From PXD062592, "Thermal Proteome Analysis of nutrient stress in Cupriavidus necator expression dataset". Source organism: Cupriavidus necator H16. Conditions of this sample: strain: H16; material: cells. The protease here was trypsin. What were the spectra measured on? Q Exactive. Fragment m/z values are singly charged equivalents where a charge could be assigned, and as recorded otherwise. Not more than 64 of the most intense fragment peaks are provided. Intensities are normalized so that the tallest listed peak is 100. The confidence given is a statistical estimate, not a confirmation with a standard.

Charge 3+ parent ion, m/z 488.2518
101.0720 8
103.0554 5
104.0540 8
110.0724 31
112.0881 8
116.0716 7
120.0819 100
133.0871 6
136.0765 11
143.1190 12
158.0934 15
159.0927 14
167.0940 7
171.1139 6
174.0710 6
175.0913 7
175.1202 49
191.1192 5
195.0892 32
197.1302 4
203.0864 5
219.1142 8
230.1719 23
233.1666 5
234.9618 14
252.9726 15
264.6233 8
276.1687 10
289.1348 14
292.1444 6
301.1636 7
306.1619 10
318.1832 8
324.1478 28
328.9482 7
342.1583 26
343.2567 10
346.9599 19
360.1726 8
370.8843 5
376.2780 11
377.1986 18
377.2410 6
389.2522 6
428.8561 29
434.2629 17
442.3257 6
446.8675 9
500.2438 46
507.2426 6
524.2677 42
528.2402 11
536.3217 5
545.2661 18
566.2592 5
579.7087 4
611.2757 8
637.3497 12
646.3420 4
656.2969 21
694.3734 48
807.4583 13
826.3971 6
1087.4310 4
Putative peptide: HGFWQLGLFAMR - almost certain, 99%
Monoisotopic mass: 1461.7340 Da; Error: -0.3 ppm; Source protein: Aminotransferase (asdA, Q0K7D7); Position in protein: 50-61; Taxon: Cupriavidus necator; Neutral mass: 1461.734 Da; Residues the ladder does not order: H1-G2
What each peak is: 175.1202 = y1; 306.1619 = y2; 377.1986 = y3; 524.2677 = y4; 637.3497 = y5; 694.3734 = y6; 807.4583 = y7; 195.0892 = b2; 342.1583 = b3; 528.2402 = b4; 264.6233 = b4²⁺; 656.2969 = b5; 826.3971 = b7; 158.0934 = y1-NH3; 289.1348 = y2-NH3; 360.1726 = y3-NH3; 507.2426 = y4-NH3; 324.1478 = b3-H2O; 167.0940 = a2; 500.2438 = a4; 143.1190 = internal LG-CO; 171.1139 = internal LG; 175.0913 = internal AM-CO; 191.1192 = internal FA-CO; 203.0864 = internal AM; 219.1142 = internal FA; 318.1832 = internal GLF; 101.0720 = imm Q; 104.0540 = imm M; 110.0724 = imm H; 112.0881 = imm R-NH3; 120.0819 = imm F; 159.0927 = imm W